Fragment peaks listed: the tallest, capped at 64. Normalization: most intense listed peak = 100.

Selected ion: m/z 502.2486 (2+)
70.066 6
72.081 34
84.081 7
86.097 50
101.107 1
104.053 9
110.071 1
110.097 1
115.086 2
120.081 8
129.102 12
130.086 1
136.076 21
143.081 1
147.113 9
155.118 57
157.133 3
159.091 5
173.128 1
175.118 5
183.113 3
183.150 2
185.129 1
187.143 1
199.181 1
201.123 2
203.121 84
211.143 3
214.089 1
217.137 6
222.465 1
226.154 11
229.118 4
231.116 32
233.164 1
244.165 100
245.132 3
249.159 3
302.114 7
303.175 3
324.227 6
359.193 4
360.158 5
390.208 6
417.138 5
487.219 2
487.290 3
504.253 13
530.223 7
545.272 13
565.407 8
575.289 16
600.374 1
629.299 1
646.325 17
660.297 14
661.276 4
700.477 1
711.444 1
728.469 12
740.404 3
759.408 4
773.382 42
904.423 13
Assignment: VMLDWDPK
How sure: very high
Could also be: none
Molecular formula: C46H70N10O13S
Calculated monoisotopic mass: 1002.4845 Da
Mass error: -1.8 ppm
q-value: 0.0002
Source protein: Small ribosomal subunit protein uS3y (RPS3B, Q9M339)
Position in protein: 188-195
Species: Arabidopsis thaliana
Observed mass: 1002.483 Da
Annotated peaks: 70.066 (immonium P); 72.081 (immonium V); 84.081 (immonium K-NH3); 86.097 (immonium L/I); 101.107 (immonium K); 104.053 (immonium M); 129.102 (y1-H2O); 130.086 (y1-NH3); 147.113 (y1); 159.091 (immonium W); 201.123 (internal LD-CO); 203.121 (a2); 217.137 (internal ML-CO); 226.154 (y2-H2O); 229.118 (internal LD); 231.116 (b2); 244.165 (y2); 245.132 (internal ML); 302.114 (internal DW); 359.193 (y3); 360.158 (internal MLD); 417.138 (internal DWD); 530.223 (internal LDWD); 545.272 (y4); 660.297 (y5); 773.382 (y6); 904.423 (y7)

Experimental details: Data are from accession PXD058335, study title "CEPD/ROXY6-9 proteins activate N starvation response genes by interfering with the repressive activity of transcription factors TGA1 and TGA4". Sample organism: Arabidopsis thaliana. The sample: strain: Col-0; material: root; treatment: biotin 150 µM, 1 h; extract: streptavidin pull-down of biotinylated proteins. The sample was digested using trypsin. MS instrument: Q Exactive HF. Charge deconvolution was applied to those fragments whose charge was readable.